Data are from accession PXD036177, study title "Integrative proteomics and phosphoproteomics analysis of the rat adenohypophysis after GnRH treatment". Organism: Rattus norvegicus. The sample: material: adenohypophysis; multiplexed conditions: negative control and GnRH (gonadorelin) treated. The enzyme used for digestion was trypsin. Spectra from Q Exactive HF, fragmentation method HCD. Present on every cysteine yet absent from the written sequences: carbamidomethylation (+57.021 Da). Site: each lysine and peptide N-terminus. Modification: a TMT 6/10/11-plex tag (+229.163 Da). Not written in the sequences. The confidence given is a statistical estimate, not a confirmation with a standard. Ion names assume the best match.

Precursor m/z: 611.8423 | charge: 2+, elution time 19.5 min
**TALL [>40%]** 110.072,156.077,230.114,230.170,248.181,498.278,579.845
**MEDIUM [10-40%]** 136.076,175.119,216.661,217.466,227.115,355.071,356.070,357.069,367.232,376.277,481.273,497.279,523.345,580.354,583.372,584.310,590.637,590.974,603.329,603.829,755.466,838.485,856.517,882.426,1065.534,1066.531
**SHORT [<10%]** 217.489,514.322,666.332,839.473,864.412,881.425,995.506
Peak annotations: 110.07 (imm(H)), 230.17 (cleaved tag), 230.11 (y2), 856.52 (b6), 755.47 (b5), 603.83 (precursor-NH3++ iso1), 603.33 (precursor-NH3++), 839.47 (b6-NH3), 514.32 (b3)
Leading candidate: GVQLQTHPN
Assignment confidence: 0.35
Competing matches: nothing close
Neutral mass: 1221.670 Da